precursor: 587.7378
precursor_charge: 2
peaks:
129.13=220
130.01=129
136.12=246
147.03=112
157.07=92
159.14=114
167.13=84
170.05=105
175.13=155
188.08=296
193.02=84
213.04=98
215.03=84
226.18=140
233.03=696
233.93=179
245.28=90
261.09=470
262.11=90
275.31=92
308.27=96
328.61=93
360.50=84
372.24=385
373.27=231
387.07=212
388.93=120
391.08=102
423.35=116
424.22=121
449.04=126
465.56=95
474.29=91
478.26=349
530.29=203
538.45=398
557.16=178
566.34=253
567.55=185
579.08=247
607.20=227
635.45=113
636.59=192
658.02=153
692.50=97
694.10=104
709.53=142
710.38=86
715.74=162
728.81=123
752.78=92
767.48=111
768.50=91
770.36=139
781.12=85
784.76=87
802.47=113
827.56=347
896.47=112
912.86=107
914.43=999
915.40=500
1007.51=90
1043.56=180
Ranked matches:
- MESGYESSER, very high
Calculated monoisotopic mass: 1173.4608 Da | Precursor mass error: +0.2 ppm | Explained intensity: 39% | Cleavages seen: 8 of 9 | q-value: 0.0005 | Source protein: Ubiquitin carboxyl-terminal hydrolase 54 (USP54, Q70EL1) | Location: 658-667 | Species: Homo sapiens | Neutral mass: 1173.461 Da | Stretches of unproven order: S8-E9
Fragment ions: 175.13 (y(1) +R); 391.08 (y(3) +SE); 478.26 (y(4) +S); 607.20 (y(5) +E); 770.36 (y(6) +Y); 827.56 (y(7) +G); 914.43 (y(8) +S); 1043.56 (y(9) +E); 261.09 (b(2) +ME); 387.07 (b(4)-H2O); 233.03 (a(2)); 136.12 (Imm-Y); 915.40 (y(8) isotope)

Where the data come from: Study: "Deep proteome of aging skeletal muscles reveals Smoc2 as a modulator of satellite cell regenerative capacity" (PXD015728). The specimen is from Homo sapiens. Digestion was done with trypsin. MS used: Orbitrap Fusion Lumos. Fragment masses are of low resolution, good to about 0.5 m/z.